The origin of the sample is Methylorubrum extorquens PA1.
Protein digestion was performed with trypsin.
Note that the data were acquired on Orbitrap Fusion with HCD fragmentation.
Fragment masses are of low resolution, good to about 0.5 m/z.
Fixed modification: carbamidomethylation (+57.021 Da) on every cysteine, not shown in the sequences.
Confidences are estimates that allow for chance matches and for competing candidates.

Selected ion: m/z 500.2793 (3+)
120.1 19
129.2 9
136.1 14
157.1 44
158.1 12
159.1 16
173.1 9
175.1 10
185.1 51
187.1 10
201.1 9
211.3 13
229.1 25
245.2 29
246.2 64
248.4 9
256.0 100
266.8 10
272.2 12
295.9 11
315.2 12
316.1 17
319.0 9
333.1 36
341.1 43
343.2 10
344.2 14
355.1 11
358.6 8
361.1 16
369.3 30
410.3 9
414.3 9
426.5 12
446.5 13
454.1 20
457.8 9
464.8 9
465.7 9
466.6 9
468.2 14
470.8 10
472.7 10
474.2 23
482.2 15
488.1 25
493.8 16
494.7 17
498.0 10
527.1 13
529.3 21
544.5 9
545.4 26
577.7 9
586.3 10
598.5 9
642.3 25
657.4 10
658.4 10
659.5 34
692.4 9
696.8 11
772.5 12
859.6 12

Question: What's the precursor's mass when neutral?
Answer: Neutral mass: 1497.816 Da; formula: (m/z − 1.00728) × 3.

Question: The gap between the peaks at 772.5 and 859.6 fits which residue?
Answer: The residue mass of serine (S) is 87.0, which matches the gap of 87.1.

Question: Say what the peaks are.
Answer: 175.1 y1, 246.2 y2, 361.1 y3, 474.2 y4, 545.4 y5, 659.5 y6, 772.5 y7, 859.6 y8, 465.7 y9++, 185.1 b2, 369.3 b4, 343.2 y3-H2O, 344.2 y3-NH3, 157.1 a2 or y1-H2O

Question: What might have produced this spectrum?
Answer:
* ALIAAEASLNALDAR (prob. 0.99)

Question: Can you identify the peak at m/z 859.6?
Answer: The ion observed at m/z 859.6 is y8. It represents the last 8 residues (SLNALDAR), charge 1+.

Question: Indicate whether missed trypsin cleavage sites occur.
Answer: Missed cleavages: none.

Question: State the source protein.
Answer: Dihydroxyacetone kinase subunit DhaK (KEC54_05905, A0AAX3WKP7), residues 366 to 380 (other genes whose proteins hold it: 1).

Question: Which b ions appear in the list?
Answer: b2 and b4.